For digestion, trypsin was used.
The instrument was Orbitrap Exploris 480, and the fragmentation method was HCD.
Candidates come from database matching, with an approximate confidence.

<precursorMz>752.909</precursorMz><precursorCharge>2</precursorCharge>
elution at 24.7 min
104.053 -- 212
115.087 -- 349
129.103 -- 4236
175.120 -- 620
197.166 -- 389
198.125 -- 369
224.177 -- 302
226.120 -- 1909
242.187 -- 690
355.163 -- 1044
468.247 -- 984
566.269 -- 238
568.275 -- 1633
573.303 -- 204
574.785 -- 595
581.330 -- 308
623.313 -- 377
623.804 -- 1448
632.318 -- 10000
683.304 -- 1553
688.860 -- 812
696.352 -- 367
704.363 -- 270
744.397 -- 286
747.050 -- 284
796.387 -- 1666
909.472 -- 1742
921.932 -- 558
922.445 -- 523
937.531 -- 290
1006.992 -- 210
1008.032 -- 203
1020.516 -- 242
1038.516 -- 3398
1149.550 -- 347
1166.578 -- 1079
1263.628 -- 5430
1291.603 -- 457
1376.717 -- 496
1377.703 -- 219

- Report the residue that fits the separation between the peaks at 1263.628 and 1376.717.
  Measured gap 113.089 versus residue mass 113.084: a match to leucine or isoleucine (L/I).

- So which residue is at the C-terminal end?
  Residue: arginine (R).

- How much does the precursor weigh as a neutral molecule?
  Neutral mass: 1503.803 Da; formula: (m/z − 1.00728) × 2.

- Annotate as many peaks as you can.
  175.120 → y1
568.275 → y4
683.304 → y5
796.387 → y6
909.472 → y7
1038.516 → y8
1166.578 → y9
1263.628 → y10
632.318 → y10++
1376.717 → y11
688.860 → y11++
242.187 → b2
937.531 → b8
1020.516 → y8-H2O
1149.550 → y9-NH3
574.785 → y9-H2O++
623.313 → y10-H2O++
623.804 → y10-NH3++
224.177 → b2-H2O
744.397 → p-NH3++
198.125 → internal PQ-CO
226.120 → internal PQ
355.163 → internal PQE
468.247 → internal LPQE
581.330 → internal PQELI

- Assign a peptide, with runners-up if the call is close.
  KLPQELIDTYER (0.99)

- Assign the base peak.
  The ion y10++ gives the peak at m/z 632.318; it corresponds to the last 10 residues (PQELIDTYER), charge 2+.

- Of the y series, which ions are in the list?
  y1, y4, y5, y6, y7, y8, y9, y10 and y11.

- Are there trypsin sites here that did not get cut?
  No cut occurred after K1, so the count is 1.